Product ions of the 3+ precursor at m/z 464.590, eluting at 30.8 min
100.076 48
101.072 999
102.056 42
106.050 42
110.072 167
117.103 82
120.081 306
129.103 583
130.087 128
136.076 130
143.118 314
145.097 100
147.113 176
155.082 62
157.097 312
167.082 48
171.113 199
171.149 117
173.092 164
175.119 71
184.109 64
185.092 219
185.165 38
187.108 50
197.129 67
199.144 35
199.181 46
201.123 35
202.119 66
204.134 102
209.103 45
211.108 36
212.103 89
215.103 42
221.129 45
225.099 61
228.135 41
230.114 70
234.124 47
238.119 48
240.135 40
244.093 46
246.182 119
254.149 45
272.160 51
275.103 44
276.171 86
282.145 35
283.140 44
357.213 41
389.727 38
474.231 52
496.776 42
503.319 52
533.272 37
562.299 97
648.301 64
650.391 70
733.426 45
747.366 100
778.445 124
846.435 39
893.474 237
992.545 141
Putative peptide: [+57.0215]-ATAVVDGAFKEVK (fair, 65%)
Precursor neutral mass: 1390.748 Da
Peak annotations:
100.076 48 unassigned
101.072 999 a1
102.056 42 E immonium
106.050 42 unassigned
110.072 167 unassigned
117.103 82 unassigned
120.081 306 F immonium
129.103 583 y1-18
130.087 128 y1-17
136.076 130 unassigned
143.118 314 unassigned
145.097 100 unassigned
147.113 176 y1
155.082 62 unassigned
157.097 312 unassigned
167.082 48 unassigned
171.113 199 unassigned
171.149 117 unassigned
173.092 164 unassigned
175.119 71 unassigned
184.109 64 unassigned
185.092 219 unassigned
185.165 38 unassigned
187.108 50 unassigned
197.129 67 unassigned
199.144 35 unassigned
199.181 46 unassigned
201.123 35 unassigned
202.119 66 a2
204.134 102 unassigned
209.103 45 unassigned
211.108 36 unassigned
212.103 89 b2-18
215.103 42 unassigned
221.129 45 unassigned
225.099 61 unassigned
228.135 41 unassigned
230.114 70 b2
234.124 47 unassigned
238.119 48 unassigned
240.135 40 unassigned
244.093 46 int DGA
246.182 119 y2
254.149 45 int TAV-18
272.160 51 int TAV
275.103 44 unassigned
276.171 86 unassigned
282.145 35 unassigned
283.140 44 b3-18
357.213 41 y3-18
389.727 38 y7^2
474.231 52 unassigned
496.776 42 y9^2
503.319 52 y4
533.272 37 unassigned
562.299 97 unassigned
648.301 64 unassigned
650.391 70 y5
733.426 45 unassigned
747.366 100 unassigned
778.445 124 y7
846.435 39 unassigned
893.474 237 y8
992.545 141 y9

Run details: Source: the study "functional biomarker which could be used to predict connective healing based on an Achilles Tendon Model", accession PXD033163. The sample was sourced from Homo sapiens. Sample conditions: material: Achilles tendon biopsy; clinical group: acute Achilles tendon rupture; method: C18 nanoLC, Q Exactive HF, data-dependent HCD. The digesting enzyme was trypsin. Which fragmentation method? HCD.